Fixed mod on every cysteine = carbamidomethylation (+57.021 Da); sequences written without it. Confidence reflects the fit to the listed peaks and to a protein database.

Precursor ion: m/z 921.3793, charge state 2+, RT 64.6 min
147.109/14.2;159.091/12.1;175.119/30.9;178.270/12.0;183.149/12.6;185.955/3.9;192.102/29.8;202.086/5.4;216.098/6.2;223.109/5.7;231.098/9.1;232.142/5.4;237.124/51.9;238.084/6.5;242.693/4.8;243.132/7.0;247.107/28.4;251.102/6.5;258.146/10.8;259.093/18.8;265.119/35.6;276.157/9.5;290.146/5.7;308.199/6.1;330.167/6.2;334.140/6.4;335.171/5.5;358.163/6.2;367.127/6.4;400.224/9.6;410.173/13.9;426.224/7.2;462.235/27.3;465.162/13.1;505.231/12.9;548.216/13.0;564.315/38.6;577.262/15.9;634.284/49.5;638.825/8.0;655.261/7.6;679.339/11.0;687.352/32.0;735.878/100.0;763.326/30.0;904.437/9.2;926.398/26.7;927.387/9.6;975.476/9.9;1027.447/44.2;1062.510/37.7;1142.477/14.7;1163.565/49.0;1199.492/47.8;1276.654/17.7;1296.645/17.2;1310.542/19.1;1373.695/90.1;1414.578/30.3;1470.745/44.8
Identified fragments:
* 276.157 = y2
* 462.235 = y3
* 577.262 = y4
* 634.284 = y5
* 763.326 = y6
* 926.398 = y7
* 1027.447 = y8
* 1142.477 = y9
* 1199.492 = y10
* 1414.578 = y12
* 265.119 = b2
* 258.146 = y2-H2O
* 247.107 = b2-H2O
* 410.173 = b3-H2O
* 237.124 = a2
* 465.162 = internal YEGD
* 159.091 = W immonium
Best hit: YTYSQGDTYEGDWEK (0.99)
Modified residues: none
Precursor error: +0.7 ppm
Explained intensity: 38%
Backbone bonds with an ion: 11 of 14
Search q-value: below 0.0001
Order not shown by the fragments: Y1-T2, S4-Q5, E14-K15

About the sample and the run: Conditions of this sample: organism: Cuerna striata; material: spermatostyles (pooled from several males); extract: SDS-PAGE gel slice, in-gel tryptic digest; fraction: gel slice 2. Digestion enzyme: trypsin. The spectra were recorded on Orbitrap Fusion Lumos.